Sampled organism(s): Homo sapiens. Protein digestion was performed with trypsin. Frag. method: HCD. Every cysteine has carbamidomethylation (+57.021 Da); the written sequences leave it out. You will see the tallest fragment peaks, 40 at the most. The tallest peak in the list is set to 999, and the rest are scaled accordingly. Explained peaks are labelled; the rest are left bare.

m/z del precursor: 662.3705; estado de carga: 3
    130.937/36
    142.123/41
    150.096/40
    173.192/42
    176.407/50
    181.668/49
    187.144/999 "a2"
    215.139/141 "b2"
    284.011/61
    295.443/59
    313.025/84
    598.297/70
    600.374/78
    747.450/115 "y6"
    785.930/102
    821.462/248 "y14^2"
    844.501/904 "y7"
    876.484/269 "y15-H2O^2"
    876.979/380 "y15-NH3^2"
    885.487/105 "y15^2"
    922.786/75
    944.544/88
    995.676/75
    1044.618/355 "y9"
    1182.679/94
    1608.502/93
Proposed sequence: TLQALEFHTVPFQLLAR selected as M+1
Certainty: 90%
Lower-ranked matches: none close
Formula: C93H146N24O24
Share of listed intensity explained: 76%
Protein match: Galectin-3-binding protein (LGALS3BP, Q08380)
Residues: 377-393
Protein's organism: Homo sapiens
Order not shown by the fragments: T1-L2, A4-H8, T9-V10, F12-R17